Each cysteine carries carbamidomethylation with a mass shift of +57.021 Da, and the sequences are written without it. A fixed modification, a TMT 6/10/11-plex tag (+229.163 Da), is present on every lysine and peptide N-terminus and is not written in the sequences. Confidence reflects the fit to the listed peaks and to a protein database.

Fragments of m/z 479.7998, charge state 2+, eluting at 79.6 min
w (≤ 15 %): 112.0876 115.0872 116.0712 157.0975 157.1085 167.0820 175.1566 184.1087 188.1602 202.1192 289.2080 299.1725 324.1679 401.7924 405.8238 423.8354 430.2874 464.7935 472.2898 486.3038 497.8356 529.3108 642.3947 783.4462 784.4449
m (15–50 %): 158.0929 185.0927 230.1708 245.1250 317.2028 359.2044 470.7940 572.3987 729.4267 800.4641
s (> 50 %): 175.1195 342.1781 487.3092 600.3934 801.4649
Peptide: SLGIPSR
Reliability: 0.98
Elemental formula: C39[13C]4H76N11[15N]O12 | Theoretical neutral mass: 957.5810 Da | Error: +4.2 ppm | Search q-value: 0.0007 | Order taken from the database: P5-S6
Matched peaks: imm R-NH3 = 112.0876; PS-CO internal = 157.0975; y1-H2O = 157.1085; y1-NH3 = 158.0929; PS-H2O internal = 167.0820; y1 = 175.1195; PS internal = 185.0927; tag ion = 230.1708; y2-NH3 = 245.1250; a1 = 289.2080; b1 = 317.2028; y3-NH3 = 342.1781; y3 = 359.2044; b2 = 430.2874; parent-H2O^2 = 470.7940; y4 = 472.2898; b3 = 487.3092; y5 = 529.3108; a4 = 572.3987; b4 = 600.3934; y6 = 642.3947

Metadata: Cleaved with trypsin. Data acquired on Q Exactive HF.